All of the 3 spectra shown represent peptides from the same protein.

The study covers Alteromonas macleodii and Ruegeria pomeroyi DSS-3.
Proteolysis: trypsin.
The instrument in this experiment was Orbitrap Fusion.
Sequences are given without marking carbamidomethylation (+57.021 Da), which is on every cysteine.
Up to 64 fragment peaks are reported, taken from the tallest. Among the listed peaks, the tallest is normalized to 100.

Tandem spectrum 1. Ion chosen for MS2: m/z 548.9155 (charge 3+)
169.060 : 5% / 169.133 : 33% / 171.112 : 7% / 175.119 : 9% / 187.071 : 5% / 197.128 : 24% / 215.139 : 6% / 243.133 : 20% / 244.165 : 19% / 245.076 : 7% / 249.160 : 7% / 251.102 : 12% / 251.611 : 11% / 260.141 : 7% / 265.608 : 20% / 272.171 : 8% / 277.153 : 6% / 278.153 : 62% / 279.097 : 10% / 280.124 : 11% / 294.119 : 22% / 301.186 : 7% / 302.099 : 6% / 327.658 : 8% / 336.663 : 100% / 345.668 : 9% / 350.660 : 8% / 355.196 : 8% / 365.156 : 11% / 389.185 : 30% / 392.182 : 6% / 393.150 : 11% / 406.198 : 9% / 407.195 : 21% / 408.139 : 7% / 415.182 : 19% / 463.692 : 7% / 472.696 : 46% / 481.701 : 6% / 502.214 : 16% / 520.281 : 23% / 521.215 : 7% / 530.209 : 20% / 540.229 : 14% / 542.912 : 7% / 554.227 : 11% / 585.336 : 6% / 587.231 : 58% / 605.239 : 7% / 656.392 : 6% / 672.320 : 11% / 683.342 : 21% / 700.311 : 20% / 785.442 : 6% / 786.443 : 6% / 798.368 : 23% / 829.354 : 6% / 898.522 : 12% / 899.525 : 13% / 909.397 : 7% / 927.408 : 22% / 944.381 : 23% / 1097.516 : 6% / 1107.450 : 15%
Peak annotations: 278.153 y2, 407.195 y3, 520.281 y4, 683.342 y5, 798.368 y6, 927.408 y7, 1097.516 y9, 187.071 b2, 605.239 b6, 481.701 b9 2+, 260.141 y2-H2O, 389.185 y3-H2O, 909.397 y7-H2O, 169.060 b2-H2O, 393.150 b4-H2O, 530.209 b5-H2O, 265.608 b5-H2O 2+, 587.231 b6-H2O, 294.119 b6-H2O 2+, 700.311 b7-H2O, 350.660 b7-H2O 2+, 829.354 b8-H2O, 415.182 b8-H2O 2+, 944.381 b9-H2O, 472.696 b9-H2O 2+, 1107.450 b10-H2O, 554.227 b10-H2O 2+, 542.912 precursor-H2O 3+, 171.112 internal GI, 215.139 internal IE-CO, 243.133 internal IE, 245.076 internal ED, 249.160 internal YL-CO, 251.102 internal DY-CO, 277.153 internal YL, 279.097 internal DY, 392.182 internal DYL, 406.198 internal YLE, 408.139 internal EDY
Candidate peptides: {"EGSHHGIEDYLEMK": "confident"}

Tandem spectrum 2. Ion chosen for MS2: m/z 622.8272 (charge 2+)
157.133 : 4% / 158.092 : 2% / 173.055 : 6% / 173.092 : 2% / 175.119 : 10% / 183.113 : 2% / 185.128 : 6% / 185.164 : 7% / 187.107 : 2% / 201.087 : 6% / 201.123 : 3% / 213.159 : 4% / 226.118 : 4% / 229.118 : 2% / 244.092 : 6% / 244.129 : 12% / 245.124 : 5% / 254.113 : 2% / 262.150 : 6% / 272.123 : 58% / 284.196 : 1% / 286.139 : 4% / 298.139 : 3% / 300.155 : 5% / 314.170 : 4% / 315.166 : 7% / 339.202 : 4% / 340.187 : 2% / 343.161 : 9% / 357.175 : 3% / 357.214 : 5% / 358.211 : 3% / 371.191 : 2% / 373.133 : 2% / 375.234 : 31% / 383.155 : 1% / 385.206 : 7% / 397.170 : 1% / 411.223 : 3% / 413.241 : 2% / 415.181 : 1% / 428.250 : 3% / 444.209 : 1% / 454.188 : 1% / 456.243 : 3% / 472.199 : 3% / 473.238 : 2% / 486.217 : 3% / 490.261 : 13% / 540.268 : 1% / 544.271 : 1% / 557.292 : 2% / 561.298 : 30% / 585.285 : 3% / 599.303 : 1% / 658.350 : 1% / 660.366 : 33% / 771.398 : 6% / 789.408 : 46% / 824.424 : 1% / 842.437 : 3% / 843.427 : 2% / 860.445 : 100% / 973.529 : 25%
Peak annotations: 175.119 y1, 262.150 y2, 375.234 y3, 490.261 y4, 561.298 y5, 660.366 y6, 789.408 y7, 860.445 y8, 973.529 y9, 173.055 b2, 272.123 b3, 385.206 b4, 456.243 b5, 585.285 b6, 158.092 y1-NH3, 245.124 y2-NH3, 358.211 y3-NH3, 473.238 y4-NH3, 544.271 y5-NH3, 771.398 y7-H2O, 842.437 y8-H2O, 254.113 b3-H2O, 244.129 a3, 357.214 a4, 428.250 a5, 557.292 a6, 157.133 internal IA-CO, 173.092 internal AE-CO, 183.113 internal LS-H2O, 185.128 internal IA, 185.164 internal VI-CO, 201.087 internal AE, 201.123 internal LS, 213.159 internal VI, 229.118 internal EV, 284.196 internal VIA, 286.139 internal VAD, 300.155 internal AEV, 314.170 internal IAE, 371.191 internal AEVA, 413.241 internal VIAE, 415.181 internal EVAD
Candidate peptides: {"GDVIAEVADLSR": "confident"}

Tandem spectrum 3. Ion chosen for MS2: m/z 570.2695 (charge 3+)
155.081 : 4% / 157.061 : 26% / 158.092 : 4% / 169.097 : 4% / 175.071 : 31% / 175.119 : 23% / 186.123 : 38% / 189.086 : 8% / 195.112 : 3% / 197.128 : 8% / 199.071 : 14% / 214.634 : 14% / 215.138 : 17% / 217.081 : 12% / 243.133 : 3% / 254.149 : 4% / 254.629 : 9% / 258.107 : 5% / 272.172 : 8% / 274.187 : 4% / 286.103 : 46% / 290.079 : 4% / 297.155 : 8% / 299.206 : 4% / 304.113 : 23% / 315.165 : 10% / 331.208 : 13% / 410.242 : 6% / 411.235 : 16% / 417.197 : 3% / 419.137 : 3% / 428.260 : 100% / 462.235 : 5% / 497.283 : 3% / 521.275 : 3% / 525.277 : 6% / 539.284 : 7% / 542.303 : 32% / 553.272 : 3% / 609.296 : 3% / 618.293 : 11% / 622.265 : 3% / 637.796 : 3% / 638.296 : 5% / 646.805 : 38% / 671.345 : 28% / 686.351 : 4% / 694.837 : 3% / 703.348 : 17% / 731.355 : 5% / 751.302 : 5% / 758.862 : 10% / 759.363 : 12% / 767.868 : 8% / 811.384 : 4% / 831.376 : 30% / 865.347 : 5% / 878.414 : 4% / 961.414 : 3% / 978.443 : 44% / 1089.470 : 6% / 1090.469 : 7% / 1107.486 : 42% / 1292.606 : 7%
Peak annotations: 175.119 y1, 274.187 y2, 331.208 y3, 428.260 y4, 214.634 y4 2+, 542.303 y5, 671.345 y6, 831.376 y7, 978.443 y8, 1107.486 y9, 618.293 y10 2+, 1292.606 y11, 646.805 y11 2+, 703.348 y12 2+, 767.868 y13 2+, 811.384 y14 2+, 175.071 b2, 304.113 b3, 417.197 b4, 731.355 b7, 158.092 y1-NH3, 411.235 y4-NH3, 525.277 y5-NH3, 961.414 y8-NH3, 1089.470 y9-H2O, 1090.469 y9-NH3, 637.796 y11-H2O 2+, 638.296 y11-NH3 2+, 694.837 y12-NH3 2+, 758.862 y13-H2O 2+, 157.061 b2-H2O, 286.103 b3-H2O, 155.081 internal PG, 186.123 internal GK, 189.086 internal SE-CO, 199.071 internal SE-H2O, 215.138 internal EI-CO, 217.081 internal SE, 243.133 internal EI, 254.149 internal PGV, 290.079 internal CE, 297.155 internal GKE-H2O, 299.206 internal IGK, 315.165 internal GKE, 462.235 internal GKEF, 759.363 y13-H2O 2+ iso1
Candidate peptides: {"SSEIGKEFCENPGVR": "confident"}

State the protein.
Succinate-semialdehyde dehydrogenase (gabD-2, Q5LN84, Ruegeria pomeroyi).

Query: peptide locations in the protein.
GDVIAEVADLSR (56-67), SSEIGKEFCENPGVR (234-248), EGSHHGIEDYLEMK (484-497).

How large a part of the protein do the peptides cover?
Of the 503 residues in the protein, the peptides cover 41, or 8%.